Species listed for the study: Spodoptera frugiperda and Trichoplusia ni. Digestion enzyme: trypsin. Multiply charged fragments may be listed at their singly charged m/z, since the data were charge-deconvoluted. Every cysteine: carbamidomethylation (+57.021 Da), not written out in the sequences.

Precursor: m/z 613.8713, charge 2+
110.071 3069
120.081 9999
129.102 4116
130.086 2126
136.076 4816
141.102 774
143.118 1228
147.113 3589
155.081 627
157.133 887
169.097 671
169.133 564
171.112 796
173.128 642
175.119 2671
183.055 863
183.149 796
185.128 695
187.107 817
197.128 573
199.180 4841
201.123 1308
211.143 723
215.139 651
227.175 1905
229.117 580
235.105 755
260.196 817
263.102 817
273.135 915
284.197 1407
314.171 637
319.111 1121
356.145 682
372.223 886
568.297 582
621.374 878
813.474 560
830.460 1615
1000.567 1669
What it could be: {"LLGLGEAELAIK": "90%"}
Modified residues: none
Error: -0.1 ppm
Matched intensity: 36%
Backbone bonds with an ion: 5 of 11
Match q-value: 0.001
Protein: peptidylprolyl isomerase (LOC118269798, A0A2H1W3B0)
Position in protein: 354-365
Specificity: one end was not made by the enzyme
Explained peaks:
y1	147.113
y2	260.196
y8	830.460
y10	1000.567
b2	227.175
b3	284.197
y1-H2O	129.102
y1-NH3	130.086
a2	199.180
int. AEL	314.171